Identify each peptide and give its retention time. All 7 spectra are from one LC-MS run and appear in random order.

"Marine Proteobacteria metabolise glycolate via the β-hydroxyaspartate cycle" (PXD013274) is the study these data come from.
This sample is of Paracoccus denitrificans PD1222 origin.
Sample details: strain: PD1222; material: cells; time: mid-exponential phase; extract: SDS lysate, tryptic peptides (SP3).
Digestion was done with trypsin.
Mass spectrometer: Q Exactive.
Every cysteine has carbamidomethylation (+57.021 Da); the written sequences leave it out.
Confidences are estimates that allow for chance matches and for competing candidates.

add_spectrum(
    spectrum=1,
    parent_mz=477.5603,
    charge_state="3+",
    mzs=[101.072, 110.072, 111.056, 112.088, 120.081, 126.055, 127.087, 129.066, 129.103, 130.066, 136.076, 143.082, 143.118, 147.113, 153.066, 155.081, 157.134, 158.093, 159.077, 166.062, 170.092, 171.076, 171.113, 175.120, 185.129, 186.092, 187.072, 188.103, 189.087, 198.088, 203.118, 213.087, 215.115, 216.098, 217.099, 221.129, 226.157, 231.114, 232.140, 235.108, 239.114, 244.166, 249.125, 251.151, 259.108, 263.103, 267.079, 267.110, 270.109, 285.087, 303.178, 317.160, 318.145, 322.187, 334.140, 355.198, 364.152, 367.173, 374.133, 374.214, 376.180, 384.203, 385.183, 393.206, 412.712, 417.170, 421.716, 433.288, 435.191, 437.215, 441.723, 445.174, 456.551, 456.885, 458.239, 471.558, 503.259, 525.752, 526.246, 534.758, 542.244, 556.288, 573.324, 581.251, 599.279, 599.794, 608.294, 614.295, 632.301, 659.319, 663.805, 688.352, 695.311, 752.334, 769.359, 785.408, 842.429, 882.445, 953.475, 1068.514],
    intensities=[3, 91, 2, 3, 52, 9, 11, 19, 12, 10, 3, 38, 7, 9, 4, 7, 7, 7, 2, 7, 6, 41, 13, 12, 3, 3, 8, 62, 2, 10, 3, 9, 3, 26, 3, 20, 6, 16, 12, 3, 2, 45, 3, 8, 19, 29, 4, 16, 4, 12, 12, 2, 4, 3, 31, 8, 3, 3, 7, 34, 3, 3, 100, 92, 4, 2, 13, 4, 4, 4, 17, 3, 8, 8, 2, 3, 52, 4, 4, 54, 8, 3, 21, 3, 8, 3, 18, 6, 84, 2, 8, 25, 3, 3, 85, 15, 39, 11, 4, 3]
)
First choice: NTFDAIHEEAAGR
ID confidence: confident, 99%
What each peak is: y7++ 385.183, imm(H) 110.072, y7 769.359, y6 632.301, a2 188.103, y10++ 534.758, imm(F) 120.081, y5 503.259, internal AA 143.082, y4 374.214, internal FDA 334.140, internal FD 263.103, b2 216.098, internal TF-CO 221.129, internal AG 129.066, y11++ 608.294, y8++ 441.723, internal TF-H2O 231.114, internal HE 267.110, y2 232.140, y1 175.120, y3 303.178, y8 882.445, b2-H2O 198.088, y11-H2O++ 599.279, internal DA 187.072, internal IH 251.151, y1-NH3 158.093, internal AI-CO 157.134, y6-H2O 614.295, y10-NH3++ 526.246, internal DAIH 437.215, y9 953.475, y10-H2O++ 525.752, internal TFDA 435.191, y2-NH3 215.115, internal AIH 322.187, internal AG-CO 101.072, internal AI 185.129, internal TFD 364.152, internal FD-CO 235.108, precursor-H2O+++ 471.558, imm(R-NH3) 112.088, y7-NH3 752.334, y10 1068.514, y7-H2O++ 376.180, internal TF 249.125, internal DA-CO 159.077, internal HE-CO 239.114
Probable co-eluting peptide: LGPDSIEPK/2 at m/z 478.26, with y1 147.113, b2 171.113, y2 244.166, y5 573.324, y6 688.352, y7 785.408, y8 842.429
RT (min): 34.1

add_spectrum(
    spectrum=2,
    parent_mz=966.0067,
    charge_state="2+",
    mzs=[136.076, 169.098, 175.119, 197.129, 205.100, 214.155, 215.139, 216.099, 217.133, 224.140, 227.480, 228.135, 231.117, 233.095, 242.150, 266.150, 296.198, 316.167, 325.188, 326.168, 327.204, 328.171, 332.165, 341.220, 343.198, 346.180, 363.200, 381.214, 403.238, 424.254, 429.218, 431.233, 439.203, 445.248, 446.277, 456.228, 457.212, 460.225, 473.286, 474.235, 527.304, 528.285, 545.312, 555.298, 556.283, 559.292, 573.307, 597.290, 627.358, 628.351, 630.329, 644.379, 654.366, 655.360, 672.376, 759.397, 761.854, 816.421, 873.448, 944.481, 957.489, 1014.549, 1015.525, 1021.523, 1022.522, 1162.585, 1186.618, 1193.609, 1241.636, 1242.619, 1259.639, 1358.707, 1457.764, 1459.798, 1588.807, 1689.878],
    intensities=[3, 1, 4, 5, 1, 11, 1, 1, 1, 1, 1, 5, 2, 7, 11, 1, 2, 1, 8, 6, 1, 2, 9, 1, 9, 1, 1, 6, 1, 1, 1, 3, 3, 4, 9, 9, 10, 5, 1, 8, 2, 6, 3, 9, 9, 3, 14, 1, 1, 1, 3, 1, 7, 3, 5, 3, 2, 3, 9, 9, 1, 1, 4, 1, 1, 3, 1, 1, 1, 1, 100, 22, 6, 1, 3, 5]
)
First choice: QITMVVPFAAGGPTDTVAR
ID confidence: confident, 99%
What each peak is: y13 1259.639, y14 1358.707, b5 573.307, b2 242.150, a2 214.155, b4-NH3 457.212, internal TMV 332.165, b4-H2O 456.228, y10 944.481, b3 343.198, b5-H2O 555.298, y9 873.448, b5-NH3 556.283, y4 446.277, b4 474.235, b3-H2O 325.188, internal TM 233.095, b6-H2O 654.366, y15 1457.764, b3-NH3 326.168, y17 1689.878, b6 672.376, internal VP 197.129, y11 1015.525, y1 175.119, internal ITMV 445.248, y8 816.421, y16 1588.807, a5 545.312, y13++ 630.329, y12 1162.585, y7 759.397, internal TMVV 431.233, internal MV 231.117, internal VVP 296.198, internal ITM-H2O 328.171, internal TM-CO 205.100, y13-H2O 1241.636, precursor-NH3++ 957.489, internal PFA 316.167, y13-NH3 1242.619, internal IT 215.139, a6 644.379, b2-H2O 224.140, internal ITM 346.180
RT (min): 93.2

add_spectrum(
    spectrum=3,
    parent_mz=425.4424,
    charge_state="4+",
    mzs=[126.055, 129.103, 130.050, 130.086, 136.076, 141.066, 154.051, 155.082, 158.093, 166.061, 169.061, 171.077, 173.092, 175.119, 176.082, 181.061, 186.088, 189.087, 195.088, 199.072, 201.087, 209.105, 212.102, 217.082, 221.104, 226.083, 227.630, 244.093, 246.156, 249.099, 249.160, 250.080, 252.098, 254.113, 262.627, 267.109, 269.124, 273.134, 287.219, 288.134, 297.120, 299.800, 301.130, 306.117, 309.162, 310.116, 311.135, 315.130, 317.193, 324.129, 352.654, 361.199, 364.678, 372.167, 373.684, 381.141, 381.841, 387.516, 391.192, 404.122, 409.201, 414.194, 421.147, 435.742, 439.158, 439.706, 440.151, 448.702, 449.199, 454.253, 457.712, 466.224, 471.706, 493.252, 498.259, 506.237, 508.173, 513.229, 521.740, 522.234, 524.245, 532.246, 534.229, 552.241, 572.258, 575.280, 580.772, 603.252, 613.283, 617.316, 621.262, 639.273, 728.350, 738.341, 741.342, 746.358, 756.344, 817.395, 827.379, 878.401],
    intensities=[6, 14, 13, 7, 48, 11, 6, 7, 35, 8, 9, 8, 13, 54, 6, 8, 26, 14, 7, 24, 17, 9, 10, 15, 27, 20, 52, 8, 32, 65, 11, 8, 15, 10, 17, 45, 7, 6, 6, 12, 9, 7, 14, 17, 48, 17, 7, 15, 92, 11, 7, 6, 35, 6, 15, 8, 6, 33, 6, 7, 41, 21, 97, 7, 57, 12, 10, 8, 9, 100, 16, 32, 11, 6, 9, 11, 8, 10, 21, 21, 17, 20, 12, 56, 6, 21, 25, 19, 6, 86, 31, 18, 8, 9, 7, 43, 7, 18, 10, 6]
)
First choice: EHGDLSENAEYHAAR
ID confidence: confident, 99%
What each peak is: y4 454.253, b4-H2O 421.147, y3 317.193, y5 617.316, b2-H2O 249.099, b4 439.158, b5 552.241, y1 175.119, y4++ 227.630, imm(Y) 136.076, y5++ 309.162, b2 267.109, y6 746.358, y7++ 409.201, y1-NH3 158.093, y6-H2O++ 364.678, y8++ 466.224, y2 246.156, b6-H2O 621.262, internal NA 186.088, internal SE-H2O 199.072, y9-H2O++ 521.740, y9-NH3++ 522.234, internal EN-H2O 226.083, y7 817.395, b6 639.273, b3-H2O 306.117, a5 524.245, internal AE 201.087, internal HGD 310.116, y8-NH3++ 457.712, y6++ 373.684, internal ENA 315.130, internal SE 217.082, internal YH 301.130, internal SE-CO 189.087, internal AE-CO 173.092, b5-H2O 534.229, b3 324.129, internal ENA-H2O 297.120, internal HA 209.105, internal EN 244.093, y6-H2O 728.350, internal HG 195.088, b6-H2O++ 311.135, internal YHA 372.167, y7+++ 273.134
Probable co-eluting peptide: LPGQHQDHWR/3 at m/z 425.21, with y2 361.199, y3 498.259, y4 613.283, y5 741.342, y6 878.401
RT (min): 14.7

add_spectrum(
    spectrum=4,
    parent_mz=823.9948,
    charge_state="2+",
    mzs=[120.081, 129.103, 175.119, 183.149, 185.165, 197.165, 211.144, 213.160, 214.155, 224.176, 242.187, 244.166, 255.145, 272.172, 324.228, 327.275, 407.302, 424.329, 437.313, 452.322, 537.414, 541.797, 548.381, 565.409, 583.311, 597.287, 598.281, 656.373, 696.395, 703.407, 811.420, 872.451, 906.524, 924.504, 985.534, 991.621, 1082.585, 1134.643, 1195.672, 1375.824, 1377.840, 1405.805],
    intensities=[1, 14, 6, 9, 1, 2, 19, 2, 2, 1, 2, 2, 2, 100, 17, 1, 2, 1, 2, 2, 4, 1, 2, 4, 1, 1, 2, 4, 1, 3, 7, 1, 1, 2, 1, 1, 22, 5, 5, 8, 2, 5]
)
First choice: KLPILPLTDGVIDPR
ID confidence: confident, 99%
What each peak is: y2 272.172, y10 1082.585, internal LP 211.144, internal LPI 324.228, internal LP-CO 183.149, b13 1375.824, y1 175.119, y13 1405.805, y11 1195.672, a5 537.414, b5 565.409, y6 656.373, y13++ 703.407, b2 242.187, internal VI 213.160, b5-NH3 548.381, y2-NH3 255.145, internal LPIL 437.313, b4 452.322, y8 872.451, y9 985.534, y10++ 541.797, b2-H2O 224.176, a4 424.329, internal VI-CO 185.165, internal PLTDGV 583.311, b9 991.621
RT (min): 93.5

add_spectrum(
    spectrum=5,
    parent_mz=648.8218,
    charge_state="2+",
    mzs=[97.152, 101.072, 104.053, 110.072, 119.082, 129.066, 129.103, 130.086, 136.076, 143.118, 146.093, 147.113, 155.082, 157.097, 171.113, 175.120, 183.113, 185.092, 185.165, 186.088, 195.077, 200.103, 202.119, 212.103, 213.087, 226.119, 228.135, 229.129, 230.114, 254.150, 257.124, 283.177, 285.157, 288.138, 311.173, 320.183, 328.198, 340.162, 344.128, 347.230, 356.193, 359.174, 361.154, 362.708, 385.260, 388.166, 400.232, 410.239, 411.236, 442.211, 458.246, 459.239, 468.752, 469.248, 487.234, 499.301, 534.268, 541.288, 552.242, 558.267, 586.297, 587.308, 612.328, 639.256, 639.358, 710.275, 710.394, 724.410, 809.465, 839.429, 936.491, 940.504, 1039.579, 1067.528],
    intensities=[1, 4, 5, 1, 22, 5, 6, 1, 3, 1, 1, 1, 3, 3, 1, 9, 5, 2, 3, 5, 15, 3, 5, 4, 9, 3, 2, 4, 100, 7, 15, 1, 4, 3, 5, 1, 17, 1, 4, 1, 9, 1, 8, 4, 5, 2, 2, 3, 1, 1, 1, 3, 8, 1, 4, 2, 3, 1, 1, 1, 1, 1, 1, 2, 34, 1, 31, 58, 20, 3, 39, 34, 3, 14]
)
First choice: TQMPDPQNPIR
ID confidence: confident, 99%
What each peak is: b2 230.114, y6 724.410, y8 936.491, y9 1067.528, y1 175.120, b2-NH3 213.087, b3 361.154, y8++ 468.752, imm(M) 104.053, y3 385.260, a2 202.119, y6++ 362.708, b2-H2O 212.103, imm(Q) 101.072, b3-NH3 344.128, y7 839.429, y9++ 534.268, internal PQ 226.119, y4 499.301, internal PQN 340.162, internal PDPQN 552.242
Probable co-eluting peptide: GAAGVMVAPAAGPAR/2 at m/z 648.35, with b2 129.066, b3 200.103, b4 257.124, b5 356.193, y4 400.232, b6 487.234, y7 639.358, y8 710.394, y9 809.465, y10 940.504, y11 1039.579
RT (min): 38.6

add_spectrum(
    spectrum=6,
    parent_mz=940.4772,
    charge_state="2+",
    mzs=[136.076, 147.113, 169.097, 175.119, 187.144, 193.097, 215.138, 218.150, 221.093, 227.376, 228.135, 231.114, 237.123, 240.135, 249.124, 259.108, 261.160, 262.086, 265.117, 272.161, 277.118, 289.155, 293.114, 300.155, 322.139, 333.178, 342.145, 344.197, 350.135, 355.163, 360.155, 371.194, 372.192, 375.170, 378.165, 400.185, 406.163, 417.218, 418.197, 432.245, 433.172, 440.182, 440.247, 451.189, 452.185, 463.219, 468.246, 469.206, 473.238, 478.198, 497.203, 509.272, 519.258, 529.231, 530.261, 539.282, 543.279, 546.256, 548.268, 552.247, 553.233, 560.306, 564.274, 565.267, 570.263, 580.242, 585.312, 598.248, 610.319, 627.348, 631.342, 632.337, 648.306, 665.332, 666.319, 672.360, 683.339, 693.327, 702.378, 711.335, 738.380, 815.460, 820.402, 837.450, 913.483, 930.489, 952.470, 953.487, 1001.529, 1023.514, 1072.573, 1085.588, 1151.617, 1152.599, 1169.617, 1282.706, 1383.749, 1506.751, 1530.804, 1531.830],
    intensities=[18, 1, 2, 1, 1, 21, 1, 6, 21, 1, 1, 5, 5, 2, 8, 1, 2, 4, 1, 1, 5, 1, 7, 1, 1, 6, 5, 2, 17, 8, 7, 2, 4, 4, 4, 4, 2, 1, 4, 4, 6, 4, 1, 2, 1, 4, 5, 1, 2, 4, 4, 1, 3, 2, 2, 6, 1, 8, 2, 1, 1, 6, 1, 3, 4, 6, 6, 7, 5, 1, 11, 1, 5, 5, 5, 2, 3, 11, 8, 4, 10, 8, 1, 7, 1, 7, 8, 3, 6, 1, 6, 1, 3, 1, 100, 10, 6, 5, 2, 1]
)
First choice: GYEFTLPAADLAAQVDAK
ID confidence: confident, 99%
What each peak is: y12 1169.617, a2 193.097, b2 221.093, imm(Y) 136.076, b3 350.135, b6-H2O 693.327, y6 631.342, y13 1282.706, internal PAAD 355.163, y7 702.378, y8 815.460, internal FT 249.124, internal YE 293.114, y9 930.489, internal EFT-H2O 360.155, b5 598.248, y10 1001.529, y14 1383.749, y5 560.306, internal PAADLA 539.282, y3 333.178, y12++ 585.312, b5-H2O 580.242, y2 218.150, y11 1072.573, internal FT-H2O 231.114, internal PAADL 468.246, internal EF 277.118, y4 432.245, internal EFT 378.165, b4 497.203, b6 711.335, internal YEF 440.182, a6 683.339, internal PAA 240.135, internal AADL 371.194, internal PA 169.097, y15 1530.804, internal EF-H2O 259.108, y5-NH3 543.279, y1 147.113, y12-NH3 1152.599, internal YE-CO 265.117, a4 469.206, internal TL 215.138, a3 322.139, internal QV 228.135, internal ADL 300.155, internal TL-CO 187.144
RT (min): 101.2

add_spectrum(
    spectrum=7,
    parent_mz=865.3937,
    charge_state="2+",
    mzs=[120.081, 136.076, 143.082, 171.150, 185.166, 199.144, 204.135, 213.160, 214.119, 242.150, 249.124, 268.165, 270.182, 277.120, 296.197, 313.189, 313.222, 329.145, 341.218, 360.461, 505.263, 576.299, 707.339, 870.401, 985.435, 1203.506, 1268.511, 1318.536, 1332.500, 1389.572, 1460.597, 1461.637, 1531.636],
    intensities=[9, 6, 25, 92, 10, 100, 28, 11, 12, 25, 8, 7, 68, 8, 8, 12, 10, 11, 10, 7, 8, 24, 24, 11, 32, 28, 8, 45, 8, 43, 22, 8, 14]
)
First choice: VVAAADSMDYMADSVGK
ID confidence: confident, 99%
What each peak is: b2 199.144, a2 171.150, b3 270.182, y12 1318.536, y13 1389.572, y9 985.435, y2 204.135, y11 1203.506, internal VAA 242.150, internal AA 143.082, y6 576.299, y7 707.339, y14 1460.597, y15 1531.636, internal VAAA 313.189, internal AAA 214.119, y8 870.401, internal AAAD 329.145, a4 313.222, b4 341.218, y5 505.263, imm(Y) 136.076
RT (min): 62.8